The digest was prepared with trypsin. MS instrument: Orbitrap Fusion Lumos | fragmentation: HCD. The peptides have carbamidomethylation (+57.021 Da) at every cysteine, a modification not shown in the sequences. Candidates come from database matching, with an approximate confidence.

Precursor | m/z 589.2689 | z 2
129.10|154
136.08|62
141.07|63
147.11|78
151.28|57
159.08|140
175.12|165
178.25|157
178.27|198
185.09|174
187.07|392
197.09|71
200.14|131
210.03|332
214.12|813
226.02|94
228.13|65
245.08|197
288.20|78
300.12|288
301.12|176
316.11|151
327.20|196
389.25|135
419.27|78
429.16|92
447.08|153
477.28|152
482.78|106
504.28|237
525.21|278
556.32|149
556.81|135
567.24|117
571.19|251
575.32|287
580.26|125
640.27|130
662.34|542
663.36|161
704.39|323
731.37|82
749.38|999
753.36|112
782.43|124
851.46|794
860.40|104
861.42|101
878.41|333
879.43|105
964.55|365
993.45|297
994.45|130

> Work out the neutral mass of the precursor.
The value is 1176.523 Da, the product of (m/z − 1.00728) and 2.

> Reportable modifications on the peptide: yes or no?
Yes, specifically acetylation on the N-terminus.

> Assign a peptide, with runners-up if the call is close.
[Acetyl]-AADESSADTLR [firm]

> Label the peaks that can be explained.
m/z 175.12: y1
m/z 185.09: b2
m/z 288.20: y2
m/z 300.12: b3
m/z 316.11: int(ADE)
m/z 389.25: y3
m/z 429.16: b4
m/z 504.28: y4
m/z 575.32: y5
m/z 580.26: precursor-H2O++
m/z 662.34: y6
m/z 731.37: y7-H2O
m/z 749.38: y7
m/z 993.45: y9
Apparently also in the isolation window: VNIFGVESGKK/2 at m/z 589.33, with y1 147.11, b2 214.12, b3 327.20, y4 419.27, y8 851.46, y9 964.55